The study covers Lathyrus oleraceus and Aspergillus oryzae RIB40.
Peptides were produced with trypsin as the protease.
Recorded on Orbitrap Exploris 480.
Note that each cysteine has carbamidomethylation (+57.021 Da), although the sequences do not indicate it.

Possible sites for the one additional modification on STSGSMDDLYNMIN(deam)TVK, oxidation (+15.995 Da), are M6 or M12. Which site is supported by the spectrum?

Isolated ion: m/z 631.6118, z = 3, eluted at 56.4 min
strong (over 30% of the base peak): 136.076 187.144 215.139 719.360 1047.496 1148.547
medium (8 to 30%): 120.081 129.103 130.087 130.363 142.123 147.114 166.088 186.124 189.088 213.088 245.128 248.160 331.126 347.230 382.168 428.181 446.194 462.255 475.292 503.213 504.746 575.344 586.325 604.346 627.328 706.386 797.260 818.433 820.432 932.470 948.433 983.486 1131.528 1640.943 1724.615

The modification sits at M6, so the peptide is STSGSM(ox)DDLYNMIN(deam)TVK. y6+ at 706.386, b8+ at 797.260 and y7+ at 820.432 can be matched with the modification on M6, but not with it on M12.

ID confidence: 0.98
Labelled peaks:
- y1-H2O+, 129.103
- y1-NH3+, 130.087
- immonium Y, 136.076
- y1+, 147.114
- b2+, 189.088
- y3+, 347.230
- y4+, 462.255
- b6-CH4SO+, 503.213
- y5+, 575.344
- y6+, 706.386
- b8+, 797.260
- y7+, 820.432
- y8+, 983.486